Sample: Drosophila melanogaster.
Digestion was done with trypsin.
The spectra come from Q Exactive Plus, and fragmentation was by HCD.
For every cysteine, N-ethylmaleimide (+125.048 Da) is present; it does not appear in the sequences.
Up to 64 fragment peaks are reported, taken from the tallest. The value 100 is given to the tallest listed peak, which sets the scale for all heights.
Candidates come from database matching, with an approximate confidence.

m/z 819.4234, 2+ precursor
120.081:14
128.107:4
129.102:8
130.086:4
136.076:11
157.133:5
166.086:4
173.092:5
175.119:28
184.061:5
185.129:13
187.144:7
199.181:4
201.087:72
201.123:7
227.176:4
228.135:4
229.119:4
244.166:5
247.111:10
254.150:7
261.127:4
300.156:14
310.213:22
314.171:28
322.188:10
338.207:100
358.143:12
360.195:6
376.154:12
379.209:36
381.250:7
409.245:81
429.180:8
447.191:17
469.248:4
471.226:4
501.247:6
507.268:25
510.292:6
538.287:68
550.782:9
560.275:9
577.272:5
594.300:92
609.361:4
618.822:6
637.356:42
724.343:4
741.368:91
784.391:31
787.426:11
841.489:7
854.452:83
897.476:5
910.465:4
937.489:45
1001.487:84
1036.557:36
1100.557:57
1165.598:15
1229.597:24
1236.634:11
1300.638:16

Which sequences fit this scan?
  (-17.03)-QLIAEVM(+15.99)LFSQGFR 99%

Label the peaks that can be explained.
immonium F at 120.081; internal IA-CO at 157.133; internal AE-CO at 173.092; y1 at 175.119; internal IA at 185.129; internal LI-CO at 199.181; internal AE at 201.087; internal EV-CO at 201.123; internal LI at 227.176; internal EV at 229.119; internal VM(+15.99) at 247.111; internal M(+15.99)L at 261.127; internal AEV at 300.156; a3 at 310.213; internal IAE at 314.171; y2 at 322.188; b3 at 338.207; internal EVM(+15.99)-H2O at 358.143; internal VM(+15.99)L at 360.195; internal EVM(+15.99) at 376.154; y3 at 379.209; a4 at 381.250; b4 at 409.245; internal AEVM(+15.99) at 447.191; y8-CH4SO++ at 469.248; y8++ at 501.247; y4 at 507.268; a5 at 510.292; b5 at 538.287; y9++ at 550.782; y5-NH3 at 577.272; y5 at 594.300; a6 at 609.361; b6 at 637.356; y6-NH3 at 724.343; y6 at 741.368; b7 at 784.391; precursor-CH4SO++ at 787.426; y7 at 854.452; b8 at 897.476; y8-CH4SO at 937.489; y8 at 1001.487; y9-CH4SO at 1036.557; y9 at 1100.557; y10-CH4SO at 1165.598; y10 at 1229.597; y11-CH4SO at 1236.634; y11 at 1300.638

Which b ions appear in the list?
b3, b4, b5, b6, b7 and b8.

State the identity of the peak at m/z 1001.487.
Assignment for m/z 1001.487: y8, i.e. the last 8 residues (MLFSQGFR), charge 1+.

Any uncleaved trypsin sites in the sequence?
There are none.

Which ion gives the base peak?
Peak at m/z 338.207, assigned b3: the first 3 residues (QLI), charge 1+.